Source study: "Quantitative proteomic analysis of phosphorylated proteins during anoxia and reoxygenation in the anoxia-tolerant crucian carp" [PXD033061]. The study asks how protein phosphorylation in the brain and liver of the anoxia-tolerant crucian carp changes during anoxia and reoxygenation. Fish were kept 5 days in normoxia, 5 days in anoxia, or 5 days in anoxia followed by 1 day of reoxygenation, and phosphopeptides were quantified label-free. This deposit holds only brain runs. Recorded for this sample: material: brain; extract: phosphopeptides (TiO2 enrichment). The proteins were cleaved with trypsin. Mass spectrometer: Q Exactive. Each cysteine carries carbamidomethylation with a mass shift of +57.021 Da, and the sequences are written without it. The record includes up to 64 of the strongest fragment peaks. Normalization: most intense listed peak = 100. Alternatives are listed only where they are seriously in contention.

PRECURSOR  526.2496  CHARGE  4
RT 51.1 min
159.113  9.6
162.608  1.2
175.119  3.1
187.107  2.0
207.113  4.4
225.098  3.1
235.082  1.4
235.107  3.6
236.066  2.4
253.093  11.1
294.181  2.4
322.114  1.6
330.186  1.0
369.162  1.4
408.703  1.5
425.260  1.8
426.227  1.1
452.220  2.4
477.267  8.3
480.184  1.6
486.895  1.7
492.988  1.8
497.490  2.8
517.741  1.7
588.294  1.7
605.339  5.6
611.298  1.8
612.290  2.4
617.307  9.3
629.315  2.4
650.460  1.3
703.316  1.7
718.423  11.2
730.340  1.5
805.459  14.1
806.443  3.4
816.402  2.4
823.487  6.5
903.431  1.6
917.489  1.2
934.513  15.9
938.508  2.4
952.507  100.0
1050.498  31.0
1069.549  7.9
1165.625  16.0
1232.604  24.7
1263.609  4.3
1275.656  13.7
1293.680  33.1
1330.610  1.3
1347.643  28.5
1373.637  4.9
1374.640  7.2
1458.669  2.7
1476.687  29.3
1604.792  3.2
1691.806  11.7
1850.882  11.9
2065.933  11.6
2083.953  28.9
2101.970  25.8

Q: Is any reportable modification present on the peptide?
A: No reportable modification.

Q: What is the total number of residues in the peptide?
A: Residue count: 17.

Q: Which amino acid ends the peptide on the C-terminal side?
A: It is arginine (R).

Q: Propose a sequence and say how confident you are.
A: DHSASKEDYMDRLEHLR
Est. probability: 99%

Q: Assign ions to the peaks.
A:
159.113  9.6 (none)
162.608  1.2 (none)
175.119  3.1 (y1)
187.107  2.0 (none)
207.113  4.4 (none)
225.098  3.1 (a2)
235.082  1.4 (b2-H2O)
235.107  3.6 (none)
236.066  2.4 (none)
253.093  11.1 (b2)
294.181  2.4 (none)
322.114  1.6 (b3-H2O)
330.186  1.0 (none)
369.162  1.4 (b7-H2O++)
408.703  1.5 (none)
425.260  1.8 (y3)
426.227  1.1 (none)
452.220  2.4 (none)
477.267  8.3 (none)
480.184  1.6 (b5-H2O)
486.895  1.7 (none)
492.988  1.8 (none)
497.490  2.8 (y16++++)
517.741  1.7 (none)
588.294  1.7 (y14+++)
605.339  5.6 (none)
611.298  1.8 (none)
612.290  2.4 (none)
617.307  9.3 (y15+++)
629.315  2.4 (none)
650.460  1.3 (none)
703.316  1.7 (none)
718.423  11.2 (none)
730.340  1.5 (y11-NH3++)
805.459  14.1 (none)
806.443  3.4 (none)
816.402  2.4 (none)
823.487  6.5 (y6)
903.431  1.6 (none)
917.489  1.2 (none)
934.513  15.9 (none)
938.508  2.4 (y7)
952.507  100.0 (none)
1050.498  31.0 (none)
1069.549  7.9 (y8)
1165.625  16.0 (none)
1232.604  24.7 (y9)
1263.609  4.3 (none)
1275.656  13.7 (none)
1293.680  33.1 (none)
1330.610  1.3 (y10-NH3)
1347.643  28.5 (y10)
1373.637  4.9 (none)
1374.640  7.2 (none)
1458.669  2.7 (y11-H2O)
1476.687  29.3 (y11)
1604.792  3.2 (y12)
1691.806  11.7 (y13)
1850.882  11.9 (none)
2065.933  11.6 (none)
2083.953  28.9 (none)
2101.970  25.8 (prec)